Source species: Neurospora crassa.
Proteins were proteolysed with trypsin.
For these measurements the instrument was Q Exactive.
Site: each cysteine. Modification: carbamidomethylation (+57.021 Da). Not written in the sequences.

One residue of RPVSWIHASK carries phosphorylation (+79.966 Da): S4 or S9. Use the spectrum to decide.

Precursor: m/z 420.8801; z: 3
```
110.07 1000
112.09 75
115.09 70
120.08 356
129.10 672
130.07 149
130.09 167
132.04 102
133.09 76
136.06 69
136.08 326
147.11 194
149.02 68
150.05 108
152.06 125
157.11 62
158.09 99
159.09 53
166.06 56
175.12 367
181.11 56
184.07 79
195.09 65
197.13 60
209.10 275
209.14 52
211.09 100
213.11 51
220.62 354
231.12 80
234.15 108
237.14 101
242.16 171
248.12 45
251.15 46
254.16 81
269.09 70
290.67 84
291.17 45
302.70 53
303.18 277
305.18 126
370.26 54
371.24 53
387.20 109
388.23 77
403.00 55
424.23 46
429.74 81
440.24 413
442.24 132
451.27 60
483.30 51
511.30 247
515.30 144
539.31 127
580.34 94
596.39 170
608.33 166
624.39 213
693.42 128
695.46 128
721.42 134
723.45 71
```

The residue carrying it is S4: RPVS[Phospho]WIHASK. ion(s): y(2) at 234.15, y(3) at 305.18 and y(4) at 442.24 | fits: S4 | does not fit: S9.

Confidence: 0.99
Identified fragments:
Imm-H: 110.07
y(1)-H2O: 129.10
y(1): 147.11
y(1)-NH3: 130.09
b(5)-H3PO4: 608.33
b(6)-H3PO4: 721.42
y(4): 442.24
y(3): 305.18
y(2): 234.15
b(2)-NH3: 237.14
b(7)-H3PO4++: 429.74
b(2): 254.16
p-H3PO4+++: 388.23
Imm-R-NH3: 112.09
Imm-W: 159.09
y(4)-NH3++: 213.11
y(4)-H2O: 424.23